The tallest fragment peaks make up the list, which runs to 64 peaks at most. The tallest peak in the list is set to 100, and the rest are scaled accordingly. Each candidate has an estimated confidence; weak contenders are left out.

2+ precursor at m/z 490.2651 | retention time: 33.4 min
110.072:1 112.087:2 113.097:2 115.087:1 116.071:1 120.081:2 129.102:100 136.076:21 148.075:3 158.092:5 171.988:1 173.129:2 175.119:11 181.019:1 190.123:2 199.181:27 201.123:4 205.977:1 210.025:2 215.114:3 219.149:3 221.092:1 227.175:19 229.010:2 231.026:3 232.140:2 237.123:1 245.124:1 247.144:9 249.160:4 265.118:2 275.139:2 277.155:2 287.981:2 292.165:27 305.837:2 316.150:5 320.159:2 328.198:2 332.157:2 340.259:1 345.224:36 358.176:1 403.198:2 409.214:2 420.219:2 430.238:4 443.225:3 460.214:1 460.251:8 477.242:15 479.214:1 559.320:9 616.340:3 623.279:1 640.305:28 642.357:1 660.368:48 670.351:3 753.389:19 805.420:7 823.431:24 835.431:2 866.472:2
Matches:
- [+57.0215]-VYTVDLGR - 90%
Calculated mass: 978.5134 Da
Precursor mass error: +2.2 ppm
Cleavages seen: 7 of 7
Source protein: Polymeric immunoglobulin receptor (PIGR, P01833)
Measured neutral mass: 978.516 Da
Ions assigned:
112.087,immonium R-NH3
129.102,a1
136.076,immonium Y
158.092,y1-NH3
173.129,int TV-CO
175.119,y1
201.123,int TV
215.114,y2-NH3
232.140,y2
237.123,int YT-CO
265.118,int YT
292.165,a2
316.150,int TVD
320.159,b2
328.198,y3-NH3
345.224,y3
403.198,b3-H2O
443.225,y4-NH3
460.251,y4
479.214,int YTVD
559.320,y5
642.357,y6-H2O
660.368,y6
823.431,y7

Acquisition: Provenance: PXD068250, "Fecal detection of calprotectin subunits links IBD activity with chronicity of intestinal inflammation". Source organism: Homo sapiens. Peptides were produced with trypsin as the protease. Mass spectrometer Orbitrap Eclipse, fragmentation HCD.